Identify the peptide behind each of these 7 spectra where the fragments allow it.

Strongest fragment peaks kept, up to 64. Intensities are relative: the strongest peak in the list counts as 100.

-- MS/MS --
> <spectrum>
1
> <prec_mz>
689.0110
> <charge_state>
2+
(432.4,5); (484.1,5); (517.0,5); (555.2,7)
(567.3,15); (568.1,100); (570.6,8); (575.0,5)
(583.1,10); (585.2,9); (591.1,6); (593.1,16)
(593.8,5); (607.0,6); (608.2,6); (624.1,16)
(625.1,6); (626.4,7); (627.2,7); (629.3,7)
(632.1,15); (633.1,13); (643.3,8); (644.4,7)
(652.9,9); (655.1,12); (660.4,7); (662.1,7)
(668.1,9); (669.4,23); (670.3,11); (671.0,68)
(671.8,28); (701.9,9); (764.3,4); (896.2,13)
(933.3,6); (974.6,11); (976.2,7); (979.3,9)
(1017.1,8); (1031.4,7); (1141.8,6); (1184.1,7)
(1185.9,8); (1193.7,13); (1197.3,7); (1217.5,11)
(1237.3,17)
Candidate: no reliable match

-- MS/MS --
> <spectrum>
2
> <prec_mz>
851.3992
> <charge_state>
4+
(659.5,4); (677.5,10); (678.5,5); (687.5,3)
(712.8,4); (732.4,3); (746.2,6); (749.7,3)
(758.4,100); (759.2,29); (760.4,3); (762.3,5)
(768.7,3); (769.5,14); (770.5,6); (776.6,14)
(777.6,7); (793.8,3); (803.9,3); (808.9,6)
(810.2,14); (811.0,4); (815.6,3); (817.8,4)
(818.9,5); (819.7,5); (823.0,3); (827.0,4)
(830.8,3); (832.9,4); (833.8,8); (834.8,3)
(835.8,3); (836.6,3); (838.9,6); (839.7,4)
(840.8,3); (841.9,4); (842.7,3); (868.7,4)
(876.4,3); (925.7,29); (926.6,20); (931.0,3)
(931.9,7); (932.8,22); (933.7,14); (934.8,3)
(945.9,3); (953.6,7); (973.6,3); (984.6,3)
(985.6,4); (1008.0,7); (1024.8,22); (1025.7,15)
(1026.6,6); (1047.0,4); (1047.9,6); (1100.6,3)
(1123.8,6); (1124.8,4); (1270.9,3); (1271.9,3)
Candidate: no confident match

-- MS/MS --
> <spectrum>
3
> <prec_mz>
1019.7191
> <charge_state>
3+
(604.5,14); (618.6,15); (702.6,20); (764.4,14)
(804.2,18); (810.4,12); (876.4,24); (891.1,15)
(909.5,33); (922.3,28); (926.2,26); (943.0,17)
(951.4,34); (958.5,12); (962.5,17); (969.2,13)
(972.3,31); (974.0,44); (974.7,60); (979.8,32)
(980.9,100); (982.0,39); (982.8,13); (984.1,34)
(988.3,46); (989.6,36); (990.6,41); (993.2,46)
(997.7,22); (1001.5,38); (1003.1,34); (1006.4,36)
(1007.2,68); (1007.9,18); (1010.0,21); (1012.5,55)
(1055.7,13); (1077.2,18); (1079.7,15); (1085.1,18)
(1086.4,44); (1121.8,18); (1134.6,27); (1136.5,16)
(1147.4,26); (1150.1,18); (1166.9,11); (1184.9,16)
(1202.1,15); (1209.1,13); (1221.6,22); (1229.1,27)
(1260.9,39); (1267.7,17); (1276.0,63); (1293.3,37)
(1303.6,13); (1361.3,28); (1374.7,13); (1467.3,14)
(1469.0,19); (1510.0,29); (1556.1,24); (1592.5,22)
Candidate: unidentified

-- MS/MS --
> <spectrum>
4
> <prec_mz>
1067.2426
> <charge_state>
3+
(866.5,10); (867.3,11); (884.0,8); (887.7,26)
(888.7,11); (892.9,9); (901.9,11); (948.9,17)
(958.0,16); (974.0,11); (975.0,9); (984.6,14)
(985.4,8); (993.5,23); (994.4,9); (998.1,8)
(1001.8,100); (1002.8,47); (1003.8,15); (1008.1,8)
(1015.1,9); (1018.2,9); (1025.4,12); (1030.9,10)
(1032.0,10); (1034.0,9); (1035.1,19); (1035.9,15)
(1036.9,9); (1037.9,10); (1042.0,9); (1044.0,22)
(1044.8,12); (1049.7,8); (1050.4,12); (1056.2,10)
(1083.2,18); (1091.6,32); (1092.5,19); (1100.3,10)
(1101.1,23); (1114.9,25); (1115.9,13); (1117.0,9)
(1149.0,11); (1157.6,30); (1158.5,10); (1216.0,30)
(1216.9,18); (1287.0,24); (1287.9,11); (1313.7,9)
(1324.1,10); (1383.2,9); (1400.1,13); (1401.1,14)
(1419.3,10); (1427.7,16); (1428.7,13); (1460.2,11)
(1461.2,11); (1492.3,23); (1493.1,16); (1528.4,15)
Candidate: NSVHYPVAFLATTSVGGVLATLNPLTSAAEAK, possible
Fragment annotation: 1001.8 y10; 1002.8 y10 M+1; 1216.0 y12; 887.7 y9; 1114.9 y11; 1287.0 y13; 993.5 b20 2+; 1044.0 b21 2+; 1216.9 y12 M+1; 958.0 b19 2+; 1427.7 b29 2+; 1401.1 y14 M+1; 1400.1 y14; 1115.9 y11 M+1; 1287.9 y13 M+1; 888.7 y9 M+1; 1100.3 b22 2+

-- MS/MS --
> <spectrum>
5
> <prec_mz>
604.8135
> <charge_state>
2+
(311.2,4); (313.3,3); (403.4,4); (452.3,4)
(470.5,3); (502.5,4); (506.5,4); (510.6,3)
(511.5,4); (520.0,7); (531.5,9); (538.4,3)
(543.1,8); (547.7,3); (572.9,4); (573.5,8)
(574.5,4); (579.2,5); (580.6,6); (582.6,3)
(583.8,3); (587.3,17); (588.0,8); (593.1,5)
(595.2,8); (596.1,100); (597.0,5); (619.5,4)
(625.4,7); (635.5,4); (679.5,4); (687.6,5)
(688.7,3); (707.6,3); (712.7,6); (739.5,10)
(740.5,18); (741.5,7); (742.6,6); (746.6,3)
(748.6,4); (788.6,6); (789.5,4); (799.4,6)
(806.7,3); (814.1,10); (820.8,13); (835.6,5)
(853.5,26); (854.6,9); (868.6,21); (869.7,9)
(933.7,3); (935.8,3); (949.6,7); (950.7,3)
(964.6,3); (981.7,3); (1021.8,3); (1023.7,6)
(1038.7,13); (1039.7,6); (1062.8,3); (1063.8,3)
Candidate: GLGLENSYDLK, probable
Calculated monoisotopic mass: 1207.6085 Da
Order not shown by the fragments: G1-L2, Y8-D9
Fragment annotation: 596.1 precursor-H2O 2+; 868.6 y7; 1038.7 y9; 739.5 y6; 869.7 y7 M+1; 949.6 b9; 625.4 y5; 1039.7 y9 M+1; 452.3 b5-H2O; 964.6 y8-NH3; 950.7 b9 M+1; 470.5 b5; 981.7 y8; 1062.8 b10; 538.4 y4

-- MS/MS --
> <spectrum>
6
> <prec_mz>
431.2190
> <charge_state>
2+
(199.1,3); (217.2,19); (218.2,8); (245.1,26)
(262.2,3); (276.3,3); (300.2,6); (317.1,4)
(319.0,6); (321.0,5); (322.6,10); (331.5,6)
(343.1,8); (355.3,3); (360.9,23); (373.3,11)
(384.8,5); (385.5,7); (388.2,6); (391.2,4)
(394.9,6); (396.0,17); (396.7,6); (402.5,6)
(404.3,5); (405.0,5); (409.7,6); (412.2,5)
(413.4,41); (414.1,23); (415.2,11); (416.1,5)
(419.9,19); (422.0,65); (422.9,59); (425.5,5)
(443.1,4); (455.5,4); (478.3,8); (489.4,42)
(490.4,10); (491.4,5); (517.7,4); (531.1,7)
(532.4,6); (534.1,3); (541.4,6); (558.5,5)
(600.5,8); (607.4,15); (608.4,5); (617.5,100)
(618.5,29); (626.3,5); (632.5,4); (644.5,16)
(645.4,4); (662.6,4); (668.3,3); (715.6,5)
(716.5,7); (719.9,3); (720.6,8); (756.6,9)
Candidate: DEQSAIAK, probable
Calculated monoisotopic mass: 860.4240 Da
Order not shown by the fragments: D1-E2
Fragment annotation: 617.5 y6; 422.0 precursor-H2O 2+; 489.4 y5; 618.5 y6 M+1; 245.1 b2; 217.2 a2; 644.5 b6; 373.3 b3; 490.4 y5 M+1; 402.5 y4; 331.5 y3; 626.3 b6-H2O; 715.6 b7; 645.4 b6 M+1; 355.3 b3-H2O

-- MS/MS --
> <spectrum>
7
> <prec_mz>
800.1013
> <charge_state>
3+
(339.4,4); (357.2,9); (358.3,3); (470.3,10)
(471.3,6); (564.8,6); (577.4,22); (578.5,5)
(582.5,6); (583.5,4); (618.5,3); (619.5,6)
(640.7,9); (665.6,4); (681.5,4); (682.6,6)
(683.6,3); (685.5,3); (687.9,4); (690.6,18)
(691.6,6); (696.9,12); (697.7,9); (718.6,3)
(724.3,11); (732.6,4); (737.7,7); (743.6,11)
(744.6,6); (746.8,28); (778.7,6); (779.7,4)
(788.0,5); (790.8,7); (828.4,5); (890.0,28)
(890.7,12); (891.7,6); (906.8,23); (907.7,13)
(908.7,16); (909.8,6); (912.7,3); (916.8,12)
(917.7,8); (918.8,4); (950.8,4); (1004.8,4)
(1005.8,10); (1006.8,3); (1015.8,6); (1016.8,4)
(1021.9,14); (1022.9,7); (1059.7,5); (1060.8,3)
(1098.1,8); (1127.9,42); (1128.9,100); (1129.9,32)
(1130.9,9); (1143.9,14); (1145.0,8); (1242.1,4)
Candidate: no confident match

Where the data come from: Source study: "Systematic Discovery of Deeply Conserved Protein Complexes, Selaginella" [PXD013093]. The material is from Selaginella moellendorffii. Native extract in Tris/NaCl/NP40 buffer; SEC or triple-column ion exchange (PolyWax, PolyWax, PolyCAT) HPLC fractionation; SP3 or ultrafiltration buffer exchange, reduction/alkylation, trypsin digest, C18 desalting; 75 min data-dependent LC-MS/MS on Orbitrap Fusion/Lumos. Digest: trypsin. Data acquired on Orbitrap Fusion Lumos. Fragments were measured at unit resolution, so match them within 0.5 m/z.